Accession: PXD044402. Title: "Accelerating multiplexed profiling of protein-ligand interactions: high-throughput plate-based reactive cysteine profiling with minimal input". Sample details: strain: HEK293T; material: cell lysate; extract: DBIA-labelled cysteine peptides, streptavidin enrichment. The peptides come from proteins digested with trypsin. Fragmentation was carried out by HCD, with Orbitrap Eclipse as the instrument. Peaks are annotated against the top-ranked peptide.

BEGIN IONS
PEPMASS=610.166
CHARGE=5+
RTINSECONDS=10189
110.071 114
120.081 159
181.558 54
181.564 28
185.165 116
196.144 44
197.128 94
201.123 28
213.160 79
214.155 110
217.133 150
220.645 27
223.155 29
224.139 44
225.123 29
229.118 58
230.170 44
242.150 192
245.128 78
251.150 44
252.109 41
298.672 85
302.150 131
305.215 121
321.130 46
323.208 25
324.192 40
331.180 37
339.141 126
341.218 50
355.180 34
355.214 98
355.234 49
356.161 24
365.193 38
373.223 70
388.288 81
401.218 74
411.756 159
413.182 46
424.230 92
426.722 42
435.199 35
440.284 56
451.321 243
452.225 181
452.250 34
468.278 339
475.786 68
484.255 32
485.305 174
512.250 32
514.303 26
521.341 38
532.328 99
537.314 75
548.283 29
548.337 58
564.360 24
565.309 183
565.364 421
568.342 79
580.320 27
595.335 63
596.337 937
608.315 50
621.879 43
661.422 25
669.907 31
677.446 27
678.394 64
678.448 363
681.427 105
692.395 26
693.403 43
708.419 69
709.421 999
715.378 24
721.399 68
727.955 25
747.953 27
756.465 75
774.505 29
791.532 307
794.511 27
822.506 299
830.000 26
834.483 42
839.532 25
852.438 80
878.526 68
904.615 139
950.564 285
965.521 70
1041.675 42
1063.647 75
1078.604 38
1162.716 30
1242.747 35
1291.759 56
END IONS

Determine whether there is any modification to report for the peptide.
Affirmative: a TMTpro tag on the N-terminus and a TMTpro tag on K21.

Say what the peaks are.
451.32 -> y1, 565.36 -> y2, 678.45 -> y3, 791.53 -> y4, 904.62 -> y5, 1041.68 -> y6, 521.34 -> y6^2, 1242.75 -> y8, 621.88 -> y8^2, 727.96 -> y10^2, 756.47 -> y11^2, 830.00 -> y12^2, 878.53 -> y13^2, 468.28 -> b1, 596.34 -> b2, 709.42 -> b3, 822.51 -> b4, 950.56 -> b5, 1063.65 -> b6, 1162.72 -> b7, 1291.76 -> b8, 548.34 -> y2-NH3, 661.42 -> y3-NH3, 774.51 -> y4-NH3, 669.91 -> y9-NH3^2, 747.95 -> y11-NH3^2, 692.40 -> b3-NH3, 440.28 -> a1, 568.34 -> a2, 681.43 -> a3, 794.51 -> a4, 185.17 -> internal-LV-CO, 201.12 -> internal-IS, 213.16 -> internal-LV, 214.16 -> internal-QL-CO, 217.13 -> internal-PF-CO, 223.16 -> internal-HL-CO, 229.12 -> internal-VE, 242.15 -> internal-QL, 245.13 -> internal-PF, 251.15 -> internal-HL, 252.11 -> internal-NH, 302.15 -> internal-PFG, 321.13 -> internal-SNH-H2O, 339.14 -> internal-SNH, 341.22 -> internal-QLV, 355.23 -> internal-QLL, 365.19 -> internal-NHL, 401.22 -> internal-PFGV, 452.23 -> internal-ISNH, 514.30 -> internal-PFGVI, 110.07 -> Imm-H, 120.08 -> Imm-F, 305.22 -> intact tag

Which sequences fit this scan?
[+304.2071]-YQLLQLVEPFGVISNHLILNK[+304.2071], 99%

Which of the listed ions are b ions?
b1, b2, b3, b4, b5, b6, b7 and b8.

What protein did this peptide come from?
Matrin-3 (MATR3, P43243), residues 413 to 433.

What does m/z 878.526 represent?
The ion y13^2 accounts for m/z 878.526: the last 13 residues (PFGVISNHLILNK), charge 2+.